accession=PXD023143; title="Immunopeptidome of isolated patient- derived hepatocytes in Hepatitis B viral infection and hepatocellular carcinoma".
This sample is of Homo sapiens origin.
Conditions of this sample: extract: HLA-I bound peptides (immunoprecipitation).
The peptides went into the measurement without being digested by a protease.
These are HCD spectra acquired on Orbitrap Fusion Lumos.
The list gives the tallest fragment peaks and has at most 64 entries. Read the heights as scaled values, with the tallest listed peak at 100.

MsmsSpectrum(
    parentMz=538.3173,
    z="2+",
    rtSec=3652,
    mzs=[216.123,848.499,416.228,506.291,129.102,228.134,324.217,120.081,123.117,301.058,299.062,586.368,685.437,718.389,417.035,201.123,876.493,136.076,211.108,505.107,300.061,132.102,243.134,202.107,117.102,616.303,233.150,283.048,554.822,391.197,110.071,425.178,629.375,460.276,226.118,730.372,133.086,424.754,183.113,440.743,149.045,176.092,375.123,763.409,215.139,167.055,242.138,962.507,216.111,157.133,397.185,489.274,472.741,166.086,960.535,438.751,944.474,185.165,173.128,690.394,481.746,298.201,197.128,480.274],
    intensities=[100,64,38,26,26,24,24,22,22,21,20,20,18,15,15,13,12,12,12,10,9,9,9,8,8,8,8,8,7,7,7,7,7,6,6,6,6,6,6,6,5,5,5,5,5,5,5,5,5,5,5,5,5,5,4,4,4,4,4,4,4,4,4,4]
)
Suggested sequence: VQYVALRNI [98%]
Modified residues: none
Precursor mass error: +1.4 ppm
Matched intensity: 23%
Bond coverage: 4 of 8
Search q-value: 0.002
Precursor neutral mass: 1074.620 Da
Explained peaks:
- 132.102: y(1)
- 136.076: immonium Y
- 211.108: b(2)-NH3
- 228.134: b(2)
- 391.197: b(3)
- 424.754: y(7)^2
- 480.274: y(8)-NH3^2
- 586.368: y(5)
- 685.437: y(6)
- 848.499: y(7)